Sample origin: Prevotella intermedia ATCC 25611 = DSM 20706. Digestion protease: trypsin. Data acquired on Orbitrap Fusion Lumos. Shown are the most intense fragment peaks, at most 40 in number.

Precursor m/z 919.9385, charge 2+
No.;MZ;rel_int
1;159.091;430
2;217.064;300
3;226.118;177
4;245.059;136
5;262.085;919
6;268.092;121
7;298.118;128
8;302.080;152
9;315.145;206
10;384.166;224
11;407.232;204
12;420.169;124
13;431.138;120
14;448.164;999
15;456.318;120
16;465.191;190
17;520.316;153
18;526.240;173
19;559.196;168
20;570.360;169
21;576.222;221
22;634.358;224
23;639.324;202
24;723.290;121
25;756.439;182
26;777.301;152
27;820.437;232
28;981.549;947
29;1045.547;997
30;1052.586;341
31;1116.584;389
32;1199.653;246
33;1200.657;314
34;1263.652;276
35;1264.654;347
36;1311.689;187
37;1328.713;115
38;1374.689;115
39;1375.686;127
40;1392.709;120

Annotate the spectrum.
159.091  immonium W
226.118  PQ internal
245.059  b2-NH3
262.085  b2
315.145  WQ internal
384.166  b3-CH4SO
407.232  y3
420.169  a3
431.138  b3-NH3
448.164  b3
456.318  y4-CH4SO
520.316  y4
526.240  PQWN internal
559.196  b4-NH3
570.360  y5-CH4SO
576.222  b4
634.358  y5
639.324  PQWNL internal
723.290  b5
756.439  y6-CH4SO
777.301  b6-NH3
820.437  y6
981.549  y8-CH4SO
1045.547  y8
1052.586  y9-CH4SO
1116.584  y9
1199.653  y10-CH4SO
1200.657  y10-CH4SO isotope
1263.652  y10
1264.654  y10 isotope
1374.689  y11-NH3
1375.686  y11-NH3 isotope

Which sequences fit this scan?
{"M[Oxidation]NWQFAPQWNLM[Oxidation]LK": "99%"}

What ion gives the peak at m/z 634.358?
The peak at m/z 634.358 belongs to y5, i.e. the last 5 residues (NLMLK), charge 1+.

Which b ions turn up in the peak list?
b2, b3, b4 and b5.